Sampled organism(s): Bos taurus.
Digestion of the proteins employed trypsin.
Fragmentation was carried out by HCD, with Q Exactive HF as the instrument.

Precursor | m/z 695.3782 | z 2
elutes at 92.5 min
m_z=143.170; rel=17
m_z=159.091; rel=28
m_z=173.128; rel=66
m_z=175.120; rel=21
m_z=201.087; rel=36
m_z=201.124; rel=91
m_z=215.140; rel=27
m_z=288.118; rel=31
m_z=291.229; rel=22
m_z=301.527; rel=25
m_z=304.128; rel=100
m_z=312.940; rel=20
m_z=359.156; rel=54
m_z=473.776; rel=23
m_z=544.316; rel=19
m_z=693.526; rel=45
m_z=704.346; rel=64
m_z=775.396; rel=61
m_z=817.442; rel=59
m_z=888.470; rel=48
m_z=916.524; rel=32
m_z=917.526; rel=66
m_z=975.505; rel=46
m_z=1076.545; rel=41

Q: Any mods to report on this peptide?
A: Yes, namely carbamidomethylation on C8.

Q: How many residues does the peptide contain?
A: 13 amino acid residues.

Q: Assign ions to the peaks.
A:
* 175.12 = y1+ +R
* 544.32 = y5+
* 704.35 = y6+ +C[Carbamidomethyl]
* 817.44 = y7+ +I
* 888.47 = y8+ +A
* 975.51 = y9+ +S
* 1076.55 = y10+ +T
* 201.12 = b2+ +SL
* 173.13 = a2+
* 215.14 = int LT

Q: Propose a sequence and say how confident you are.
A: {"SLLTSAIC[Carbamidomethyl]ALQGR": "99%"}